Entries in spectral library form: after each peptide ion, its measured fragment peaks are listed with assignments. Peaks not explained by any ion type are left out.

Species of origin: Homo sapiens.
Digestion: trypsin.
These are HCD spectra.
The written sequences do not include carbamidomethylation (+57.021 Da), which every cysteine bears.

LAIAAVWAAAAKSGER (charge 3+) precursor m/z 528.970
157.133 : 859 a2
159.091 : 203 Imm-W
185.128 : 867 b2
256.165 : 254 internal AIA
285.157 : 128 internal AAAA
298.211 : 216 b3
355.235 : 116 internal IAAV
448.212 : 139 y4
523.770 : 1000 y10^2+
573.298 : 179 y11^2+
576.307 : 153 y5
608.819 : 506 y12^2+
644.343 : 837 y13^2+
647.342 : 246 y6
700.889 : 265 y14^2+
701.384 : 301 y14^2+ isotope
718.385 : 697 y7
736.394 : 224 y15^2+
789.419 : 732 y8
860.459 : 601 y9
1046.536 : 847 y10
Chance of being right: 0.90

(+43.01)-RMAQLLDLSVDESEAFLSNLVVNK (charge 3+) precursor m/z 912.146
245.077 : 94 internal DE
261.155 : 597 y2
302.133 : 97 internal SVD
315.168 : 92 internal LSN
360.225 : 518 y3
414.235 : 139 internal SNLV
459.294 : 298 y4
527.281 : 93 b9-H2O^2+
530.247 : 284 b4
643.336 : 426 b5
686.420 : 131 y6
756.417 : 1000 b6
773.456 : 724 y7
854.418 : 121 b7-NH3
868.514 : 162 y8-H2O
871.445 : 715 b7
886.535 : 385 y8
984.526 : 583 b8
1033.603 : 594 y9
1053.552 : 326 b9-H2O
1054.542 : 160 b9-NH3
1071.564 : 522 b9
1104.644 : 375 y10
1170.626 : 425 b10
1285.667 : 181 b11
1320.719 : 182 y12
1414.692 : 159 b12
Chance of being right: 0.99